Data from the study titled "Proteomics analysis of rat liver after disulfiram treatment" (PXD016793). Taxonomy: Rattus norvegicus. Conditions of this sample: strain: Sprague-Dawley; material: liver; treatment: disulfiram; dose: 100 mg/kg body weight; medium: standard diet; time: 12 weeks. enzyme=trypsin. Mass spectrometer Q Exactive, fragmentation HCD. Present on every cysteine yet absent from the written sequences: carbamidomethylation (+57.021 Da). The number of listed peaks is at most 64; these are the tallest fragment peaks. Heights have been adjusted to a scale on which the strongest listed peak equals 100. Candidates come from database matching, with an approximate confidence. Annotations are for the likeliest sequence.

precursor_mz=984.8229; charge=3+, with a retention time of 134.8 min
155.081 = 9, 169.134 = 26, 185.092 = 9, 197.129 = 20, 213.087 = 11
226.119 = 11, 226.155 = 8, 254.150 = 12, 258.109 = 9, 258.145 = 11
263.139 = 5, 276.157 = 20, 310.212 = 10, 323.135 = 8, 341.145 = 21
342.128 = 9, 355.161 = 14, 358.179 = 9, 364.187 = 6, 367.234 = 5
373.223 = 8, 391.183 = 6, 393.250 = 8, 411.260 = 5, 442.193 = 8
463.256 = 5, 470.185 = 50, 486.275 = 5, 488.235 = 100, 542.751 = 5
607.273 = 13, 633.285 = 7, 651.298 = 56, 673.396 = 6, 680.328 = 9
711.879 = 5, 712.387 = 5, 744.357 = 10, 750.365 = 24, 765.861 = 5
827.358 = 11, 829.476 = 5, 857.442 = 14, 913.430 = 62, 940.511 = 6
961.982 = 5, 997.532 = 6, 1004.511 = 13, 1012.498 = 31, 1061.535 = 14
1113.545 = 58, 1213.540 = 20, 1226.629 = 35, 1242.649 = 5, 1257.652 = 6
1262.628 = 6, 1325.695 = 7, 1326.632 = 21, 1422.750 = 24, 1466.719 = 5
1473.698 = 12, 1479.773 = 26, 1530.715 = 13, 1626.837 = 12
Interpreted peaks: 155.081 [GP internal], 169.134 [PV-CO internal], 185.092 [a2], 197.129 [PV internal], 213.087 [b2], 226.119 [PQ internal], 254.150 [GPV internal], 258.109 [QE internal], 258.145 [y2-H2O], 263.139 [VY internal], 276.157 [y2], 310.212 [PVL internal], 323.135 [b3-H2O], 341.145 [b3], 342.128 [PDE internal], 355.161 [PQE internal], 358.179 [PIM(ox) internal], 364.187 [TVY internal], 367.234 [GPVL internal], 391.183 [y3], 411.260 [PVLT internal], 442.193 [a4], 463.256 [TVYV internal], 470.185 [b4], 486.275 [PIM(ox)K internal], 488.235 [y4], 542.751 [b9++], 607.273 [b10++], 633.285 [y5-H2O], 651.298 [y5], 673.396 [PVLTVY internal], 680.328 [b6], 711.879 [y12++], 712.387 [y12++ iso1], 744.357 [PIM(ox)KEE internal], 750.365 [y6], 765.861 [b13++], 827.358 [b7], 913.430 [y7], 961.982 [b17-H2O++], 1012.498 [y8], 1113.545 [y9], 1213.540 [b10], 1226.629 [y10], 1262.628 [b11-CH4SO], 1325.695 [y11], 1326.632 [b11], 1422.750 [y12], 1466.719 [b13-CH4SO], 1473.698 [b12], 1479.773 [y13], 1530.715 [b13], 1626.837 [y14]
Proposed sequence: DPQEPIM(ox)KEEIFGPVLTVYVYPDEK - 99%
PTMs: oxidation on M7
Monoisotopic mass: 2951.4514 Da
Error: -1.5 ppm
Bonds covered: 20 of 24
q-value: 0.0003